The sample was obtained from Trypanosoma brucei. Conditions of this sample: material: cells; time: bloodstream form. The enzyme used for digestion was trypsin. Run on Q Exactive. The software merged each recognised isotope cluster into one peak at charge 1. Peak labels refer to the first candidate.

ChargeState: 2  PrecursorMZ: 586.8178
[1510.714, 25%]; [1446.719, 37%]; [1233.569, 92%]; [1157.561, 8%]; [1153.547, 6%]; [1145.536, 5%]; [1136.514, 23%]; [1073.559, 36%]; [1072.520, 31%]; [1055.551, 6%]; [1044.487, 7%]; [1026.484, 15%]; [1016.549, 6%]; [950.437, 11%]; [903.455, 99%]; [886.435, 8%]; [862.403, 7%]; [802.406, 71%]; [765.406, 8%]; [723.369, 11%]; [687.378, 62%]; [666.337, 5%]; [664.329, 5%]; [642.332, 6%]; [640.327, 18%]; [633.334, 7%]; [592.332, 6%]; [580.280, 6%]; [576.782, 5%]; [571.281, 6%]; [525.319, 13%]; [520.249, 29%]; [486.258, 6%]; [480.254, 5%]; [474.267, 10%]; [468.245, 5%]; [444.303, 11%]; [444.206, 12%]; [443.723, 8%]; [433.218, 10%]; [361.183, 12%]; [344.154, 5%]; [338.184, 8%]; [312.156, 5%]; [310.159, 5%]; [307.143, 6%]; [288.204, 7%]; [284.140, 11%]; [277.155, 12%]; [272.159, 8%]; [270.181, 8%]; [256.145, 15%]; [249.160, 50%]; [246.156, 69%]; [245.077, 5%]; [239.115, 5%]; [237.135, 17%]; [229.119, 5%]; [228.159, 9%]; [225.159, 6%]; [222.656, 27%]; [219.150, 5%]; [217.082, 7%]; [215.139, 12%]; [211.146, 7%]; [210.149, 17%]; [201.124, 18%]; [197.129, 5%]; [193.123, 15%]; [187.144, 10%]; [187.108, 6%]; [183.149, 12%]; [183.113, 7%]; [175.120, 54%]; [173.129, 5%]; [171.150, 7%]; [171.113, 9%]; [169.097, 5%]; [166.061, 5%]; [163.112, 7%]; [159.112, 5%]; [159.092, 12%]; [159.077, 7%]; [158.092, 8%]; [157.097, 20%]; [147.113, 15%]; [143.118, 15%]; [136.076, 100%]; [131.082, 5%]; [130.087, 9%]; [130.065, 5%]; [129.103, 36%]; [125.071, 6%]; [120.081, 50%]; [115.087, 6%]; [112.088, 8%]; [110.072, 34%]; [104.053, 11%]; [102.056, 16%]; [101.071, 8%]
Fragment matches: {"immonium R-17": 112.088, "a2": 129.103, "b2": 157.097, "y1-17": 158.092, "y1": 175.120, "y2": 246.156, "b3": 270.181, "int(GLT)": 272.159, "y3-17": 344.154, "y3": 361.183, "b5-18": 468.245, "y4": 474.267, "b5": 486.258, "y5-17": 571.281, "y6": 687.378, "y7": 802.406, "y8-17": 886.435, "y8": 903.455, "y10-18": 1055.551, "y10": 1073.559}
Assignment: VGLTDVNIDAR
Assignment confidence: 0.99
Calculated mass: 1171.6197 Da; Explained intensity: 33%; Backbone bonds with an ion: 9 of 10; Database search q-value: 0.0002; Neutral mass: 1171.621 Da; Order taken from the database: V6-N7